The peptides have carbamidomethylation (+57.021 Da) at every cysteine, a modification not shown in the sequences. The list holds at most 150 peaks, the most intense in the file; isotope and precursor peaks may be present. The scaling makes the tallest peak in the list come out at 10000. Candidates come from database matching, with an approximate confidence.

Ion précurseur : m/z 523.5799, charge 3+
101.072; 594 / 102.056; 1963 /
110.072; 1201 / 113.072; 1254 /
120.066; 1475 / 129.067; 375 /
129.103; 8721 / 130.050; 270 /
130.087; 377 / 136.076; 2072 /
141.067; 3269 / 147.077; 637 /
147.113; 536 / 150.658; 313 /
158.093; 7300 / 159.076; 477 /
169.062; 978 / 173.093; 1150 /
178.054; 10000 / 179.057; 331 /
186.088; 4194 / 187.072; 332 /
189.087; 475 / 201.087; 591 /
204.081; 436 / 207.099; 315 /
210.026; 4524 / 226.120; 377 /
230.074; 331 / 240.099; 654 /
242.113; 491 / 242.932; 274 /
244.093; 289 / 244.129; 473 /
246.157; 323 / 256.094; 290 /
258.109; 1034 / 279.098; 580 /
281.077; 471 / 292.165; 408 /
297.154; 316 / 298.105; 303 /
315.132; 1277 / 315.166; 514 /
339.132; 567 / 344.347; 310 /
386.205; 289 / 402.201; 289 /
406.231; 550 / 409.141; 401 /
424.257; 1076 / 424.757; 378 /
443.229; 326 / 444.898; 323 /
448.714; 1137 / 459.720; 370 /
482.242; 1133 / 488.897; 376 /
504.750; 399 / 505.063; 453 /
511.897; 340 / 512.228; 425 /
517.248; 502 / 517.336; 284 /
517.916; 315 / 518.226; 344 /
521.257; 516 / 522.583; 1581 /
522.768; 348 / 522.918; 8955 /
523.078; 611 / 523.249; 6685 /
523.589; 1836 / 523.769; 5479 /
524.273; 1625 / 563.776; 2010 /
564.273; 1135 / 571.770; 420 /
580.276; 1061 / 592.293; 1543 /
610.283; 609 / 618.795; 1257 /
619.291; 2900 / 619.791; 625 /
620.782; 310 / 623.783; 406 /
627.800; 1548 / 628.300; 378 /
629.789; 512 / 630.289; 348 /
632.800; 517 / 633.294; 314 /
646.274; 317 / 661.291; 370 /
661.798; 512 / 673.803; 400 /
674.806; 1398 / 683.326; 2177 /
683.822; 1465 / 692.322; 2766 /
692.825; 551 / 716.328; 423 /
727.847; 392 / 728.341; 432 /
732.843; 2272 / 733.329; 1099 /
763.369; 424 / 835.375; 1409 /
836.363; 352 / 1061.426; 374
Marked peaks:
120.066,y_1
207.099,y_2
406.231,y_4
521.257,y_5
592.293,y_6
835.375,y_8
482.242,y_9^2+
563.776,y_10^2+
627.800,y_11^2+
692.322,y_12^2+
727.847,y_13^2+
186.088,b_2
315.132,b_3
102.056,y_1-H2O
189.087,y_2-H2O
618.795,y_11-H2O^2+
619.291,y_11-NH3^2+
683.326,y_12-H2O^2+
169.062,b_2-NH3
298.105,b_3-NH3
716.328,b_6-H2O
158.093,a_2
315.166,internal-ADK
386.205,internal-ADKA
402.201,internal-DKAS
443.229,internal-KDQA
101.072,Imm-Q
136.076,Imm-Y
564.273,y_10^2+ M+1
619.791,y_11-NH3^2+ M+1
628.300,y_11^2+ M+1
683.822,y_12-H2O^2+ M+1
692.825,y_12^2+ M+1
Possible peptides:
  NAEQYKDQADKAST: near certain
Chemical formula: C64H101N19O27 | Intensity explained: 34% | Cleavages seen: 11 of 13 | Protein: Myosin-9 (MYH9, P35579) | Residues the ladder does not order: D7-Q8, K11-A12

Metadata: Sample from Homo sapiens. Sample conditions: strain: HUVEC; material: endothelial cell lysate immunoprecipitate; treatment: VEGF; time: 10 min; extract: control IP (mouse IgG); method: nanoLC-MS/MS Q Exactive, label-free DDA. MS/MS fragmentation: HCD.